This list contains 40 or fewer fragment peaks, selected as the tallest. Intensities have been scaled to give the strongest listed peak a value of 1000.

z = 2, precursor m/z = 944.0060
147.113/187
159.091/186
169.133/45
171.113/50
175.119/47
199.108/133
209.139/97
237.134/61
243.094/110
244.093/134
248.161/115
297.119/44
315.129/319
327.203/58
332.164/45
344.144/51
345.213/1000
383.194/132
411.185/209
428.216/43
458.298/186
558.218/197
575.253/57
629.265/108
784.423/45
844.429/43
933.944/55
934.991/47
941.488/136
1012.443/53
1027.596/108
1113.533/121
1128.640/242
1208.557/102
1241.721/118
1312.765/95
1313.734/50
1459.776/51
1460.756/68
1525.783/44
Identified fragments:
| m/z | ion |
|---|---|
| 147.113 | y1 |
| 159.091 | immonium W |
| 171.113 | int(PT-CO) |
| 199.108 | int(PT) |
| 244.093 | b2 |
| 248.161 | y2 |
| 297.119 | b3-H2O |
| 315.129 | b3 |
| 327.203 | y3-H2O |
| 332.164 | int(ALM[Oxidation]) |
| 345.213 | y3 |
| 411.185 | b4-NH3 |
| 428.216 | b4 |
| 458.298 | y4 |
| 558.218 | b5-NH3 |
| 575.253 | b5 |
| 629.265 | b6-NH3 |
| 934.991 | parent-H2O^2 |
| 1027.596 | y9 |
| 1113.533 | b11-NH3 |
| 1128.640 | y10 |
| 1241.721 | y11 |
| 1312.765 | y12 |
| 1525.783 | b14-NH3 |
Best candidate: QDALM[Oxidation]ALTGNVWLIPTK (prob. 99%)
Monoisotopic mass: 1885.9972 Da
Matched intensity: 77%
Bonds covered: 11 of 16
Protein match: NADH dehydrogenase subunit (B9G79_03950, A0A1Z3N5N0)
Residues: 430-446
Taxon: Bdellovibrio bacteriovorus
Observed mass: 1885.997 Da
Stretches of unproven order: Q1-D2, G9-L13

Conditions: Sample details: organism: Bdellovibrio bacteriovorus; material: cells; extract: whole cell extract; method: Q Exactive, HCD, 120 min gradient. The proteins had been digested by trypsin. The experiment used HCD for fragmentation.